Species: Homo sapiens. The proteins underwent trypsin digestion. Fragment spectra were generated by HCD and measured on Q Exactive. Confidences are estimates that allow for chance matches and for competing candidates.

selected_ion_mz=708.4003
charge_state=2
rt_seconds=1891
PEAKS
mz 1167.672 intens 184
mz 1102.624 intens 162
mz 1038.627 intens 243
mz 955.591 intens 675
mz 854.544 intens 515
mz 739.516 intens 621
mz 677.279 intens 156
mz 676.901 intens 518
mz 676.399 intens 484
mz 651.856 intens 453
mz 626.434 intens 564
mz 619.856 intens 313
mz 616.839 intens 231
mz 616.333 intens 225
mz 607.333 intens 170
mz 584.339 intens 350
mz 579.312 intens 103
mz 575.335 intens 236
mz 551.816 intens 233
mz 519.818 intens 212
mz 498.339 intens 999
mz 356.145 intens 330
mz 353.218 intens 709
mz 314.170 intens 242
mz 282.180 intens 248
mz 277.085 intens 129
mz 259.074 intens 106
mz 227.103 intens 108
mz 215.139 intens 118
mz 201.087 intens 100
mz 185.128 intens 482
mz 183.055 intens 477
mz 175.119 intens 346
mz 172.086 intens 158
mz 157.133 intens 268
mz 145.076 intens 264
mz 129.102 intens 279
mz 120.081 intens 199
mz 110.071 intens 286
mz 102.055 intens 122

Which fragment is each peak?
imm. E (102.055); a2 (157.133); y1 (175.119); b2 (185.128); int. AE (201.087); int. EM[Oxidation]-18 (259.074); int. EM[Oxidation] (277.085); b3 (314.170); y4 (498.339); y9-64^2 (519.818); y9^2 (551.816); y10-64^2 (584.339); y10-18^2 (607.333); y10^2 (616.333); y10^2+i (616.839); y11-64^2 (619.856); y5 (626.434); y11^2 (651.856); precursor-64^2 (676.399); precursor-64^2+i (676.901); b6 (677.279); y6 (739.516); y7 (854.544); y8 (955.591); y9-64 (1038.627); y9 (1102.624); y10-64 (1167.672)

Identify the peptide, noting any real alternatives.
IAEM[Oxidation]TDIKPILR (confidence 0.99)